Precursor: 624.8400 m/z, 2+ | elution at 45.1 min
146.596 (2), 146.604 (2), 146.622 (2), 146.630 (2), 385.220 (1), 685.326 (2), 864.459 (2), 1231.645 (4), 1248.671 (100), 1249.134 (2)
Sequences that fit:
  RLDGENIYIR, 60%
Precursor neutral mass: 1247.665 Da
Peak labels: {"864.46": "y7", "385.22": "b3", "685.33": "b6", "1248.67": "prec"}

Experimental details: This sample is of Homo sapiens origin. Sample details: run type: fraction series; strain: SK-N-MC expressing HLA-A*02:01; material: cells; health: Ewing sarcoma; treatment: untreated; extract: HLA class I peptides (bb7.2 immunoprecipitation); fraction: 7. Digestion enzyme: none used. Spectra from Orbitrap Fusion.